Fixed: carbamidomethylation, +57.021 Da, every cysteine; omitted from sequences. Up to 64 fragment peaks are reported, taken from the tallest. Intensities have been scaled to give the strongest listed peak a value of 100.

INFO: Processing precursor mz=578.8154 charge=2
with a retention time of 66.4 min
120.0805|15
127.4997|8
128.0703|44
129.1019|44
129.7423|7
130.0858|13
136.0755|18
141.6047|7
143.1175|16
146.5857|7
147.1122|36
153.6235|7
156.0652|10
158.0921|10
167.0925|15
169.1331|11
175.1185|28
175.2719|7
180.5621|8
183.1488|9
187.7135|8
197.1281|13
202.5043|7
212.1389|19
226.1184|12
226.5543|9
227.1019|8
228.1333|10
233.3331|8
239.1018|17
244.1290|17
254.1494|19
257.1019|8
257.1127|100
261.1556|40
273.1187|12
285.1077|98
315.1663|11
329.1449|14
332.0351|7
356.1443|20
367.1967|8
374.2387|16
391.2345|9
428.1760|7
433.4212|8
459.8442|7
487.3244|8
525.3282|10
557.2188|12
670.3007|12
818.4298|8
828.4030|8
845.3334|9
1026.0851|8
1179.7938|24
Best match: [Delta:H(2)C(2)]-EEASNILLNK
How sure: good
Other contenders: -
Calculated monoisotopic mass: 1155.6136 Da; Bonds covered: 8 of 9; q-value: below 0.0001; Source protein: Unconventional myosin-If (MYO1F, O00160); Residues: 718-727
Annotation:
257.11  a2
285.11  b2
129.10  y1-H2O
128.07  a1
261.16  y2
147.11  y1
356.14  b3
244.13  y2-NH3
374.24  y3
130.09  y1-NH3
273.12  ASN internal
557.22  b5
670.30  b6
315.17  SNI internal
156.07  b1
228.13  NI internal
487.32  y4

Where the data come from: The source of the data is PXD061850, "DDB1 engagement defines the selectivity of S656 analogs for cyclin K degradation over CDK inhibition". Taxonomy: Homo sapiens. Recorded for this sample: strain: OCI-AML5; material: cells. The peptides result from digestion with trypsin. Recorded with HCD fragmentation (instrument: Q Exactive HF).